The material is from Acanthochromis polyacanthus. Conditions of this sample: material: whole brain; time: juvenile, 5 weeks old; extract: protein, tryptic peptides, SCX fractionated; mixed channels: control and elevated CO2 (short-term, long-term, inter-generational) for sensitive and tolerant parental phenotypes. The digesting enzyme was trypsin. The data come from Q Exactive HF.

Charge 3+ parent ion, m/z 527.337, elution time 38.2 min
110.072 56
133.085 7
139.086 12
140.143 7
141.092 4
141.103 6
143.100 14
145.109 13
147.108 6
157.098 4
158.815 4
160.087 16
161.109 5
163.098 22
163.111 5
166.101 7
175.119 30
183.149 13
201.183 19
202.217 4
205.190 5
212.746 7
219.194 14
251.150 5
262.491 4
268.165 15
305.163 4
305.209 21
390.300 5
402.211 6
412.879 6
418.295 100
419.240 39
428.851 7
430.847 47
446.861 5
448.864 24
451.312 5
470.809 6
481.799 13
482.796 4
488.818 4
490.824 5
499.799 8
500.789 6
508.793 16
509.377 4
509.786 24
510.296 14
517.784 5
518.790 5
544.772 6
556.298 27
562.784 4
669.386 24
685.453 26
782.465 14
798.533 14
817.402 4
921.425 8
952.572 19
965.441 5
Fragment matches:
* 175.119 = y(1)
* 419.240 = y(3)
* 556.298 = y(4)
* 669.386 = y(5)
* 782.465 = y(6)
* 952.572 = y(8)
* 418.295 = b(1)
* 685.453 = b(4)
* 798.533 = b(5)
* 305.163 = y(2)-NH3
* 402.211 = y(3)-NH3
* 390.300 = a(1)
* 251.150 = LH internal
* 268.165 = PLG internal
* 110.072 = immonium H
* 305.209 = tag ion
First choice: (+304.21)-LPLGLLLHPFR, 0.99
Molecular formula: C70[13C]7H126N19[15N]O15
Calculated mass: 1578.9917 Da
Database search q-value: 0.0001
Measured neutral mass: 1578.989 Da